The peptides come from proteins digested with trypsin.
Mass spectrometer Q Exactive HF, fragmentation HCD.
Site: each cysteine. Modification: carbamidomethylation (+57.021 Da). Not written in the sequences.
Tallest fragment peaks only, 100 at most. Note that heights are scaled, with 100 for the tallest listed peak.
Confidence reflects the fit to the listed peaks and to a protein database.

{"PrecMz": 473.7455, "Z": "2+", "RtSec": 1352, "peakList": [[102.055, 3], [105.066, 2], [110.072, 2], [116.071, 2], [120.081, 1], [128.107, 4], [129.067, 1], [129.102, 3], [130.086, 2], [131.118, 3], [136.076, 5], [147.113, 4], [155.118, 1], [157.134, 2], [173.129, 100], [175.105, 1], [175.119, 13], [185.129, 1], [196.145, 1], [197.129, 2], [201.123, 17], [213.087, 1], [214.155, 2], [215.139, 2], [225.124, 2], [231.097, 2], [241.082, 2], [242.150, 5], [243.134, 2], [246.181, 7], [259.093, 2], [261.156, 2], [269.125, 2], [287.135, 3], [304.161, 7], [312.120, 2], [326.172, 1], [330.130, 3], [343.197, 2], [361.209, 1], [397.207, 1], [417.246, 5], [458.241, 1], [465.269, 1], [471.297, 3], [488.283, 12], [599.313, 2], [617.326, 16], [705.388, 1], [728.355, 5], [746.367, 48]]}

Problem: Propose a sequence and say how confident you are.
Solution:
* SIEEAIER | 99%

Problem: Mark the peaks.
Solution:
imm. E 102.055
internal AI-CO 157.134
a2+ 173.129
y1+ 175.119
internal AI 185.129
b2+ 201.123
internal IE-CO 215.139
internal IE-H2O 225.124
internal EE-CO 231.097
internal EE-H2O 241.082
internal IE 243.134
internal EE 259.093
y2-NH3+ 287.135
y2+ 304.161
internal EEA-H2O 312.120
internal EEA 330.130
y3+ 417.246
y4+ 488.283
y5-H2O+ 599.313
y5+ 617.326
y6-H2O+ 728.355
y6+ 746.367

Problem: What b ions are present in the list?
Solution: b2.